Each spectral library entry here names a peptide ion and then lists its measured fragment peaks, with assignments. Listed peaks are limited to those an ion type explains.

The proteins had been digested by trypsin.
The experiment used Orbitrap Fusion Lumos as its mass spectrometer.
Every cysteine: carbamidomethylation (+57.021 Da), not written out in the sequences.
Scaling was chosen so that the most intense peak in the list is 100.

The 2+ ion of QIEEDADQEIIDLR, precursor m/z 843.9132
175.119 17 y1
214.155 34 a2
224.139 9 b2-H2O
225.124 9 b2-NH3
229.119 6 ID internal
241.082 9 EE-H2O internal
242.150 6 b2
259.093 5 EE internal
271.178 5 y2-NH3
288.203 100 y2
353.182 7 b3-H2O
354.167 7 b3-NH3
371.192 5 b3
403.231 14 y3
516.317 10 y4
597.253 7 b5-H2O
629.400 17 y5
758.443 16 y6
783.318 5 b7-H2O
868.491 4 y7-H2O
869.474 14 y7-NH3
886.502 31 y7
1001.535 23 y8
1040.420 5 b9-H2O
1072.565 34 y9
1187.589 29 y10
1298.625 7 y11-H2O
1316.639 21 y11
1427.669 7 y12-H2O
1445.679 47 y12
Probability correct: 99%

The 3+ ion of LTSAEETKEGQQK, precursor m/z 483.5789
129.102 33 y1-H2O
130.086 8 y1-NH3
147.112 14 y1
159.076 20 SA internal
171.076 9 TS-H2O internal
187.144 39 a2
189.087 8 TS internal
201.086 9 AE internal
215.139 19 b2
258.145 10 y2-NH3
259.092 8 EE internal
275.171 7 y2
288.119 10 SAE internal
460.250 27 y4
571.279 11 y5-H2O
589.293 34 y5
717.386 32 y6
818.433 66 y7
929.463 21 y8-H2O
930.450 9 y8-NH3
947.472 41 y8
1058.504 40 y9-H2O
1059.492 9 y9-NH3
1076.516 72 y9
1147.553 70 y10
1216.563 13 y11-H2O
1234.589 100 y11
1317.629 19 y12-H2O
1335.629 73 y12
Probability correct: 99%

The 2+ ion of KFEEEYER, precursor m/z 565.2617
120.081 5 imm F
136.076 5 imm Y
158.093 3 y1-NH3
175.119 18 y1
259.145 3 b2-NH3
276.171 3 b2
287.136 2 y2-NH3
450.200 3 y3-NH3
467.227 9 y3
556.258 3 p-H2O^2+
596.269 12 y4
707.304 3 y5-H2O
725.312 26 y5
836.343 11 y6-H2O
854.353 68 y6
984.402 3 y7-NH3
1001.421 100 y7
Probability correct: 99%